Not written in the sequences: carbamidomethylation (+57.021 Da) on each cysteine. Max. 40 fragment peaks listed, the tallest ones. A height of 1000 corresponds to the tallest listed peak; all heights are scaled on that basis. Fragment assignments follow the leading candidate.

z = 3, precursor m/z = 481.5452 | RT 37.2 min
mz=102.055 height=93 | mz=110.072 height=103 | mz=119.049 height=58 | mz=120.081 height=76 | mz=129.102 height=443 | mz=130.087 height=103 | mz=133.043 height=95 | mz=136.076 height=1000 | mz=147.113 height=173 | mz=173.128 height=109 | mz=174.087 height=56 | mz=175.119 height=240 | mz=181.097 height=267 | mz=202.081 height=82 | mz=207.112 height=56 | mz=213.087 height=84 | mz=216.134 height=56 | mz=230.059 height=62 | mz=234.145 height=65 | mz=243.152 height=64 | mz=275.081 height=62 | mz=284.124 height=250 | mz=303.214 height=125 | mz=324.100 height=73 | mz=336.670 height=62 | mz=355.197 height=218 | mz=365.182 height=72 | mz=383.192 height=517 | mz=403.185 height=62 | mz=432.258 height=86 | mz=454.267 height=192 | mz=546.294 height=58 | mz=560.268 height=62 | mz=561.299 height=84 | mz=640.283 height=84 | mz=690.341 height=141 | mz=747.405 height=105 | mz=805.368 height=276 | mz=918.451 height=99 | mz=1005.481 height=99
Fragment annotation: {"Imm-Y": 136.076, "y(6)": 805.368, "y(1)": 175.119, "y(5)": 690.341, "y(2)": 303.214, "y(8)": 1005.481, "y(7)": 918.451, "Imm-C(cam)": 133.043, "Imm-E": 102.055, "y(3)": 432.258, "y(4)": 561.299, "y(10)(2+)": 640.283, "internal NS": 202.081, "b(2)": 324.100, "internal CN": 275.081, "y(5)-H2O(2+)": 336.670, "y(9)(2+)": 560.268, "y(6)(2+)": 403.185, "internal NS-CO": 174.087}
ID: YCNSLDEEEKR, 99%
PTMs: only the fixed ones | Molecular formula: C58H91N17O24S | Precursor mass error: -0.4 ppm | Share of listed intensity explained: 48% | Cleavages seen: 10 of 10 | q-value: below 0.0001 | Organism: Mus musculus | Residues the ladder does not order: none

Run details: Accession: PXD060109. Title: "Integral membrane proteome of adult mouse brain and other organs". Sample: Mus musculus. The sample: genotype: wild type; material: forebrain; extract: integral membrane fraction (carbonate-extracted); time: adult. Peptides were produced with trypsin as the protease.